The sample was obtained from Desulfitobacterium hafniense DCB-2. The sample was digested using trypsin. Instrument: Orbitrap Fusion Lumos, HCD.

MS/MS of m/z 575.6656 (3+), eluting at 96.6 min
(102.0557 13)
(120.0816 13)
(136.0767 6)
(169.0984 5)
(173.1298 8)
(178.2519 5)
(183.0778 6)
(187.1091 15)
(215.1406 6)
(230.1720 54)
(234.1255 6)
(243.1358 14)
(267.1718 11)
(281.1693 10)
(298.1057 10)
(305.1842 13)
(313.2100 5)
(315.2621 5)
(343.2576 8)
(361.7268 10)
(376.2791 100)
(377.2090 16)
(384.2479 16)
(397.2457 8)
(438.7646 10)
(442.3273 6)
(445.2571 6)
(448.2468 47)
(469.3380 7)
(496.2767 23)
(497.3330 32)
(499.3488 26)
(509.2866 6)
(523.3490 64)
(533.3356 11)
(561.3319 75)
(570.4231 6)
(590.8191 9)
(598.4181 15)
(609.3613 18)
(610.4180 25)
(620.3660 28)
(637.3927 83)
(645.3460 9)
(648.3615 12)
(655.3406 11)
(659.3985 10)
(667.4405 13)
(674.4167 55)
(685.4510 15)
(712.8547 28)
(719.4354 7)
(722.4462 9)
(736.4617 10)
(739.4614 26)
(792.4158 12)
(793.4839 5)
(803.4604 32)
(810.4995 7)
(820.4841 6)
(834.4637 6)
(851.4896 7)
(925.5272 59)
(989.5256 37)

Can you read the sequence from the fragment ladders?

Precursor m/z 575.6656, charge 3+, neutral mass 1723.975 Da.

Here is the y series, read from the C-terminus and starting from water plus a proton (19.018):
y1 376.2791: +357.2613 = K(+229.16)
y2 523.3490: +147.0699 = F
y3 637.3927: +114.0437 = N
y4 736.4617: +99.0690 = V
y5 851.4896: +115.0279 = D
The last y ion falls 873.49 short of MH+, which corresponds to an unresolved gap

b ladder, starting at 1.007 for a proton, read from the N-terminus:
b1 377.2090: +376.2017 = M(+15.99) with the terminal +229.16
b2 448.2468: +71.0378 = A
b3 561.3319: +113.0851 = L/I
b4 674.4167: +113.0848 = L/I
b5 803.4604: +129.0437 = E
b 989.5256: +186.0652 = a gap (could be W, or A + D, or E + G, in either order)

From b 803.4604, y 851.4896 and the neutral mass: 71.04 = A

We match the spectrum to [TMT6plex]-M[Oxidation]ALLEADVNFK[TMT6plex], calculated mass 1723.958 Da. Caveat: nothing in these steps tells L from I.

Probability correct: 0.99
Ion assignments: y1+ 376.2791, y3+ 637.3927, b3+ 561.3319, y2+ 523.3490, b7-CH4SO+ 925.5272, b4+ 674.4167, tag ion 230.1720, b2+ 448.2468, b7+ 989.5256, b5+ 803.4604, b3-CH4SO+ 497.3330, y3-NH3+ 620.3660, b5-CH4SO+ 739.4614, b4-CH4SO+ 610.4180, b2-CH4SO+ 384.2479, b1+ 377.2090, internal LE 243.1358, E immonium 102.0557, F immonium 120.0816, a3+ 533.3356, y4+ 736.4617, y5+ 851.4896, b6-CH4SO+ 810.4995, y4-NH3+ 719.4354, internal LE-CO 215.1406, y5-NH3+ 834.4637